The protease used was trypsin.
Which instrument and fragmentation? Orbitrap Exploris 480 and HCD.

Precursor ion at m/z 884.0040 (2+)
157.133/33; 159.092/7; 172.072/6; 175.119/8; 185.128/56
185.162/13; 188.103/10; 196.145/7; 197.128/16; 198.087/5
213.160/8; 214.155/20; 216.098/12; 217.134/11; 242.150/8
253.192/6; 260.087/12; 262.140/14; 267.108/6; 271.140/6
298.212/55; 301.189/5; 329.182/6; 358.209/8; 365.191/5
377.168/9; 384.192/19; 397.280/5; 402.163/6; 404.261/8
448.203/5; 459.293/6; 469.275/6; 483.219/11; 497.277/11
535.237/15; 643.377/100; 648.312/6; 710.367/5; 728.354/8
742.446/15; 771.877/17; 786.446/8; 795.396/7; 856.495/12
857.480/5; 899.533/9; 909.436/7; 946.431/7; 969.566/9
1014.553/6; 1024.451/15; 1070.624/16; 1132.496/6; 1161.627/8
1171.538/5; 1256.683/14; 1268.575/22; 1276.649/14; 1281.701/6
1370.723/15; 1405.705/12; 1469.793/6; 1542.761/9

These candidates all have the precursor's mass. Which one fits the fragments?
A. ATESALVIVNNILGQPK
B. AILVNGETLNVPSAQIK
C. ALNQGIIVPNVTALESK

The answer is B. Ion matches (b and y): 0 for A, 12 for B and 1 for C.

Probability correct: 99%
Annotation:
157.133 → a2
172.072 → internal-NG
185.128 → b2
197.128 → internal-VP
213.160 → internal-LV
214.155 → internal-QI-CO
242.150 → internal-QI
271.140 → internal-VNG
298.212 → b3
329.182 → internal-TLN
397.280 → b4
402.163 → internal-NGET
459.293 → y4
643.377 → y6
742.446 → y7
856.495 → y8
969.566 → y9
1070.624 → y10
1256.683 → y12
1370.723 → y13
1469.793 → y14